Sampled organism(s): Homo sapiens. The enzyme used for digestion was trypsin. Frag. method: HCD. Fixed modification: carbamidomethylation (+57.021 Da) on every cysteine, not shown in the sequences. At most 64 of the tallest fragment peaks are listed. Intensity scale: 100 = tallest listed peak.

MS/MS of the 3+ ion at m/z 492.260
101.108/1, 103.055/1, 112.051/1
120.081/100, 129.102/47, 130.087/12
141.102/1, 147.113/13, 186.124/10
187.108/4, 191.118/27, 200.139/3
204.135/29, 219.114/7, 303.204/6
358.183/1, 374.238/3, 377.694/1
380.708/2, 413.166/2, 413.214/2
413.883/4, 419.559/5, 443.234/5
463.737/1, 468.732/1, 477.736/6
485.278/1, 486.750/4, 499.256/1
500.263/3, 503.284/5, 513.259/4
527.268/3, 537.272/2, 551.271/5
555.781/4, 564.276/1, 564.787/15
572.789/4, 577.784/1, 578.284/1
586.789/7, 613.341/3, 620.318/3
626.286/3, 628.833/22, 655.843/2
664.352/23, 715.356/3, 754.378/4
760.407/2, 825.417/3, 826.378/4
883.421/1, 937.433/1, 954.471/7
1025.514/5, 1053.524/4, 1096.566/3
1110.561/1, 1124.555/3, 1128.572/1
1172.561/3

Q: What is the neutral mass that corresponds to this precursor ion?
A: With 1.00728 as the proton mass, (m/z − 1.00728) × 3 = 1473.758 Da.

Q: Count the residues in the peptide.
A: 13 residues in total.

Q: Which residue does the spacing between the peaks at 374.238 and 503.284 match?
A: Difference 129.046, in line with glutamate (E) (residue mass 129.043).

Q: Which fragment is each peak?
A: 101.108 -> K immonium, 120.081 -> F immonium, 129.102 -> y(1)-H2O, 130.087 -> y(1)-NH3, 147.113 -> y(1), 186.124 -> y(2)-H2O, 187.108 -> y(2)-NH3, 191.118 -> a(2), 200.139 -> int. AK, 204.135 -> y(2), 219.114 -> b(2), 303.204 -> y(3), 358.183 -> y(7)++, 374.238 -> y(4), 380.708 -> b(6)++, 413.166 -> int. PDEA, 413.214 -> y(8)-H2O++, 419.559 -> y(11)+++, 443.234 -> y(12)+++, 477.736 -> b(8)-H2O++, 485.278 -> y(5)-H2O, 486.750 -> b(8)++, 500.263 -> y(9)++, 503.284 -> y(5), 551.271 -> b(9)++, 555.781 -> y(10)-H2O++, 564.787 -> y(10)++, 577.784 -> b(10)-H2O++, 578.284 -> b(10)-NH3++, 586.789 -> b(10)++, 620.318 -> y(11)-NH3++, 628.833 -> y(11)++, 655.843 -> y(12)-NH3++, 664.352 -> y(12)++, 715.356 -> y(7), 760.407 -> b(6), 825.417 -> y(8)-H2O, 954.471 -> b(8)-H2O, 1110.561 -> y(10)-H2O, 1128.572 -> y(10), 1172.561 -> b(10)

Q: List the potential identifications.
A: FAKERQPDEAVGK
Probability correct: 99%